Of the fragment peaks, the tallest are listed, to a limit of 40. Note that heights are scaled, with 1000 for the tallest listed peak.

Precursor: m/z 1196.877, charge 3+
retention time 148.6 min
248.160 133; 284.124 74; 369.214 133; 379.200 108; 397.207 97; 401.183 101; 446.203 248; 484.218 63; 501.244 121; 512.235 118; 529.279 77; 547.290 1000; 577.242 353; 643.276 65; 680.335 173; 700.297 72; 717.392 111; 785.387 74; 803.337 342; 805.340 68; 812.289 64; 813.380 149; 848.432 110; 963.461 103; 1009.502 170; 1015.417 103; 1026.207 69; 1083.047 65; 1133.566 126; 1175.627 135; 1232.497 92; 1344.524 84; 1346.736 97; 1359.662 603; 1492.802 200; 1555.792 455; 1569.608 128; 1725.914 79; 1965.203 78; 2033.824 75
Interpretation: PGYQMPEPDGC[Carbamidomethyl]SSYFFGLPVPEGLDMGIPAMTK
Est. probability: 0.90
Other contenders: n/a
PTMs: carbamidomethylation on C11
Molecular formula: C161H238N36O49S4
Bonds covered: 14 of 32
Protein match: Group XIIB secretory phospholipase A2-like protein (PLA2G12B, A0A671TP37)
Residues: 97-129
Organism: Sparus aurata
Observed mass: 3587.609 Da
Peak identities:
  248.160 y2
  284.124 internal PEG
  379.200 y3
  397.207 internal PEGL
  401.183 internal PAMT
  446.203 b4
  512.235 internal PEGLD
  529.279 y5-H2O
  547.290 y5
  577.242 b5
  643.276 internal PEGLDM
  680.335 y13²⁺
  717.392 y7
  803.337 b7
  848.432 y8
  963.461 y9
  1015.417 b9
  1083.047 y20-H2O²⁺
  1133.566 y11
  1359.662 y13
  1555.792 y15
  1569.608 b14
  2033.824 b18

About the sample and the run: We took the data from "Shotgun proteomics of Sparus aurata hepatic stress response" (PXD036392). The sample was taken from Sparus aurata. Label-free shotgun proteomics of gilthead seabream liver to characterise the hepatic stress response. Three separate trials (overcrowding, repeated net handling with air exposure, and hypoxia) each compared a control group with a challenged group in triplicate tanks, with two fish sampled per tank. Recorded for this sample: material: liver; trial: net handling; time: 45 days. Peptides were generated by digestion with trypsin. Instrument used: Q Exactive.